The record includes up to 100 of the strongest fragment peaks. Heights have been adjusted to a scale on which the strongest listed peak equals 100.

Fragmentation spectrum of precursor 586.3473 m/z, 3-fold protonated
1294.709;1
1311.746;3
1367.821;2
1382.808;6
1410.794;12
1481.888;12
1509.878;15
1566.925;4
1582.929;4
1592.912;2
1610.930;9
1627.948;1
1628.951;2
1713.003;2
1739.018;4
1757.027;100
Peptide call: TGNVSIRGRILSGVVTK
Certainty: fairly high
Modified residues: none
Molecular formula: C75H137N25O23
Precursor error: -6.7 ppm
Matched intensity: 93%
Species: Homo sapiens
Neutral mass: 1756.020 Da
Matched peaks: 1294.709 [b13-NH3+]; 1311.746 [b13+]; 1367.821 [y13-H2O+]; 1382.808 [a14+]; 1410.794 [b14+]; 1481.888 [a15+]; 1509.878 [b15+]; 1582.929 [a16+]; 1592.912 [b16-H2O+]; 1610.930 [b16+]; 1757.027 [p+]

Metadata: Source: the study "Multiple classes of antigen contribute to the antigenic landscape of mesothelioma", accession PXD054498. Source organism: Homo sapiens. The sample: material: pleural effusion cells; clinical group: epithelioid malignant pleural mesothelioma; extract: HLA class I peptides (W6/32 immunoprecipitation). Prep note: protease digestion skipped. Measured on Bruker Daltonics timsTOF series.